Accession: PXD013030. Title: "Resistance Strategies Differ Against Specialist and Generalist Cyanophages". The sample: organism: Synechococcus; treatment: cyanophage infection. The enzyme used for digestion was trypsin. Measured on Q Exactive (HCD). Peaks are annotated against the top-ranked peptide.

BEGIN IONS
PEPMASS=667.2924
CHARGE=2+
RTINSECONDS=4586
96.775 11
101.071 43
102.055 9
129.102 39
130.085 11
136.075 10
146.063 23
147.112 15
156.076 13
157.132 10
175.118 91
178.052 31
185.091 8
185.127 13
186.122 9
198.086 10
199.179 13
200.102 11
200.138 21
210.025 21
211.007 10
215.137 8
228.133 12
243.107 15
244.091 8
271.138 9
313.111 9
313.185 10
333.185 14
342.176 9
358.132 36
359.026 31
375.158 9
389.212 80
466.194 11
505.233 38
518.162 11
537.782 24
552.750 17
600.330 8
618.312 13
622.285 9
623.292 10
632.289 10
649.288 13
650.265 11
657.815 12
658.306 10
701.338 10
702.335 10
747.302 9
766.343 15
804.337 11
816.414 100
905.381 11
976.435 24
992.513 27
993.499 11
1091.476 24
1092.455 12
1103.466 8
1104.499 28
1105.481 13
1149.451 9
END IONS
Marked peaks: 175.118 (y1) | 333.185 (y3) | 505.233 (y5) | 618.312 (y6) | 816.414 (y8) | 976.435 (y9) | 1091.476 (y10) | 243.107 (b2) | 358.132 (b3) | 518.162 (b4) | 702.335 (y7-NH3) | 101.071 (a1)
ID: (cam)-ANDC(cam)PTIGDSAR, probability 0.75; other, probability 0.25
Measured neutral mass: 1332.570 Da